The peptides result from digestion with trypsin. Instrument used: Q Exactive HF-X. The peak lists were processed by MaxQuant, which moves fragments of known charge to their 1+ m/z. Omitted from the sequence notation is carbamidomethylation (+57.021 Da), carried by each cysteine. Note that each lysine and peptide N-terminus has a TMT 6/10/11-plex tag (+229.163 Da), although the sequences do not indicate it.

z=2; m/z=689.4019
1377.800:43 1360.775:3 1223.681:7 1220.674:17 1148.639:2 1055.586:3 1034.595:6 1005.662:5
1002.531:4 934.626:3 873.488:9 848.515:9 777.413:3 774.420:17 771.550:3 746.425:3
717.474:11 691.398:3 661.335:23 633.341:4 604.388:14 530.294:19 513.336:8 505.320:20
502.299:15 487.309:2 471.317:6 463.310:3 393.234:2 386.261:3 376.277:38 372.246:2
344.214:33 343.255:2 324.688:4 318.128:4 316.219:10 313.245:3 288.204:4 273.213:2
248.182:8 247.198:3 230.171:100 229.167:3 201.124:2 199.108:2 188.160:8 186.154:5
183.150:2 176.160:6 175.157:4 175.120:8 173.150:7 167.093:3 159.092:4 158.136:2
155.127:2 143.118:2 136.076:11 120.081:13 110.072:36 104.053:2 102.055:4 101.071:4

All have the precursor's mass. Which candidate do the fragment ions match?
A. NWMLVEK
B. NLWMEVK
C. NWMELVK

NWMLVEK (A). Ion types: b and y; matched: 12 for A, 6 for B and 8 for C.

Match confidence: very high
Identified fragments: 230.171 cleaved tag, 1377.800 prec, 376.277 y1, 344.214 b1, 661.335 b3, 505.320 y2, 530.294 b2, 774.420 b4, 502.299 a2, 604.388 y3, 717.474 y4, 316.219 a1, 873.488 b5, 848.515 y5, 1034.595 y6, 633.341 a3, 159.092 immonium W, 102.055 immonium E, 1002.531 b6, 746.425 a4, 104.053 immonium M, 487.309 y2-H2O